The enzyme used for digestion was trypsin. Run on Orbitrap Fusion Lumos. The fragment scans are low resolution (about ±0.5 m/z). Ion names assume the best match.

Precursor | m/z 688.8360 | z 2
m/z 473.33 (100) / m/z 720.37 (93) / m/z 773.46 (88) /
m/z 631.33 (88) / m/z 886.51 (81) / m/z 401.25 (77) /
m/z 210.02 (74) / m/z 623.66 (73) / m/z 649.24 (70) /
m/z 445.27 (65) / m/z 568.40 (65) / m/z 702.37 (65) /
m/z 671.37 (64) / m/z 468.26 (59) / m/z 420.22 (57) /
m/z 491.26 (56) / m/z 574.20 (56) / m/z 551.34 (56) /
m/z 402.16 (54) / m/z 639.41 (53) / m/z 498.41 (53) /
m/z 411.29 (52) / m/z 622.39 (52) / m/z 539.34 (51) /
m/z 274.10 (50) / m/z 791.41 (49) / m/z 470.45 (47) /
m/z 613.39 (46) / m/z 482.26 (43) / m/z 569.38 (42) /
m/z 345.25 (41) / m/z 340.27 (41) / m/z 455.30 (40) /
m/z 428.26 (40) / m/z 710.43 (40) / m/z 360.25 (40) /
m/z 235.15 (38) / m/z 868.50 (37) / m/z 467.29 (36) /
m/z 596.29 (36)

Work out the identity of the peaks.
| m/z | ion |
|---|---|
| 235.15 | y2 +TD |
| 420.22 | y5 +GAG |
| 491.26 | y6 +A |
| 649.24 | y8 +GT |
| 720.37 | y9 +A |
| 791.41 | y10 +A |
| 360.25 | b4 |
| 473.33 | b5 +L |
| 886.51 | b10 |
| 455.30 | b5-H2O |
| 568.40 | b6-H2O |
| 639.41 | b7-H2O |
| 710.43 | b8-H2O |
| 868.50 | b10-H2O |

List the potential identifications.
TSNGLLAAGTAGAGTD [high, 99%]

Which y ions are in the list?
y2, y5, y6, y8, y9 and y10.

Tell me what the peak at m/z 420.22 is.
At m/z 420.22 the ion is y5, which denotes the last 5 residues (GAGTD), charge 1+.

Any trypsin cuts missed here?
No.